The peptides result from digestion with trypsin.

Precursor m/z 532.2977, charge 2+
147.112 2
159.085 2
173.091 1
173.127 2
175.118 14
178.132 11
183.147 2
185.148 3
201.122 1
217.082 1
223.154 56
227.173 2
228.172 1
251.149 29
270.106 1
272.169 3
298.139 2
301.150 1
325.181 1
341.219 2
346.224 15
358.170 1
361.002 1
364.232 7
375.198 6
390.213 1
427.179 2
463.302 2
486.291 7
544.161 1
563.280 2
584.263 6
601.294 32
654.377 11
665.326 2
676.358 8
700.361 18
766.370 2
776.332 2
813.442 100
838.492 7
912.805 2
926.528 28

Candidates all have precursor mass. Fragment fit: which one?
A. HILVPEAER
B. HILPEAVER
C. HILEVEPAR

HILVPEAER, listed as A. Matched b and y ions: 10 for A, 6 for B and 6 for C.

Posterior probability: 0.99
Interpreted peaks: 175.12 y1, 223.15 a2, 227.17 int(IL), 251.15 b2, 298.14 int(PEA), 301.15 y5²⁺, 346.22 b3-H2O, 358.17 y3-NH3, 364.23 b3, 375.20 y3, 427.18 int(PEAE), 463.30 b4, 584.26 y5-NH3, 601.29 y5, 700.36 y6, 813.44 y7, 926.53 y8